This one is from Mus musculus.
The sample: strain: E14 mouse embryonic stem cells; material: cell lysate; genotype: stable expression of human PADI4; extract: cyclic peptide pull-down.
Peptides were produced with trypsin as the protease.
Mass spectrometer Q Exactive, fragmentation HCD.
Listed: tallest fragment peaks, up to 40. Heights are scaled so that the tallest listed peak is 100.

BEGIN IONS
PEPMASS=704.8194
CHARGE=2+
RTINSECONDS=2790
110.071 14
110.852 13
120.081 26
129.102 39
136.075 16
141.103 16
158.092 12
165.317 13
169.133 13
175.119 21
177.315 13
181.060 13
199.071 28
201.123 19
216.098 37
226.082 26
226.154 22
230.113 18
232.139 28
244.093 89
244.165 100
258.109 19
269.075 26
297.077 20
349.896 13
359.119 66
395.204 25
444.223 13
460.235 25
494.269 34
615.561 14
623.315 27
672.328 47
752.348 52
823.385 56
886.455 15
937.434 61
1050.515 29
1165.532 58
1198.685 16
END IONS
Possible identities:
- NEDLNAEEVYGR [99%]
Monoisotopic mass: 1407.6266 Da
Explained intensity: 53%
Organism: Mus musculus
Measured neutral mass: 1407.624 Da
Marked peaks: y1 +R 175.12 | y2 +G 232.14 | y3 +Y 395.20 | y4 +V 494.27 | y5 +E 623.32 | y6 +E 752.35 | y7 +A 823.39 | y8 +N 937.43 | y9 +L 1050.52 | y10 +D 1165.53 | b2 +NE 244.09 | b3 +D 359.12 | y1-17 158.09 | b2-18 226.08 | a2 216.10 | immonium Y 136.08